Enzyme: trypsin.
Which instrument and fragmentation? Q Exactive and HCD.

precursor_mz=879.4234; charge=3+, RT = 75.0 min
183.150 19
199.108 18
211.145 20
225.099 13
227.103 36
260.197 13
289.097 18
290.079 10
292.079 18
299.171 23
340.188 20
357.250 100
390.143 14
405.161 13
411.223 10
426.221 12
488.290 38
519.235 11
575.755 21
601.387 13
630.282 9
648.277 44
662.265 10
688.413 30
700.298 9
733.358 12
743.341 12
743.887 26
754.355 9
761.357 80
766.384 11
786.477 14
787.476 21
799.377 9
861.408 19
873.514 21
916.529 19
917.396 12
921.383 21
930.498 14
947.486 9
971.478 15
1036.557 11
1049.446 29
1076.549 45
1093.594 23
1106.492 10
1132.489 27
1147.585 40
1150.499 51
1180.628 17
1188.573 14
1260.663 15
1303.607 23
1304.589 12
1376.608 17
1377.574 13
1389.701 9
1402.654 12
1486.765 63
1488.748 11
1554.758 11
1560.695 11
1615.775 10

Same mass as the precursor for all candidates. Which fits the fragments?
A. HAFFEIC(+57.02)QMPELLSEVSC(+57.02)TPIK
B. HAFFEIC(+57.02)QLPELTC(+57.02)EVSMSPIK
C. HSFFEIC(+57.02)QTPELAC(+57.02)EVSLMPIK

HSFFEIC(+57.02)QTPELAC(+57.02)EVSLMPIK, candidate C. A count of matched b and y ions gives 2 for A, 2 for B and 22 for C.

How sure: very strong, 99%
Marked peaks:
m/z 357.25: y3+
m/z 761.36: b6+
m/z 1486.77: y13+
m/z 1150.50: b9+
m/z 1076.55: y9+
m/z 648.28: b5+
m/z 1147.59: y10+
m/z 488.29: y4+
m/z 227.10: internal PE
m/z 688.41: y6+
m/z 1049.45: b8+
m/z 1132.49: b9-H2O+
m/z 743.89: y13++
m/z 921.38: b7+
m/z 787.48: y7+
m/z 575.76: b9++
m/z 211.15: internal PI
m/z 340.19: internal PEL
m/z 183.15: internal PI-CO
m/z 916.53: y8+
m/z 289.10: internal C(+57.02)Q
m/z 199.11: internal TP
m/z 1376.61: b11+
m/z 1260.66: y11+
m/z 390.14: internal C(+57.02)QT
m/z 260.20: y2+
m/z 225.10: b2+
m/z 743.34: b6-H2O+
m/z 1560.70: b13+
m/z 519.24: b4+
m/z 411.22: internal PELA
m/z 290.08: internal C(+57.02)E
m/z 1389.70: y12+
m/z 700.30: internal PELAC(+57.02)E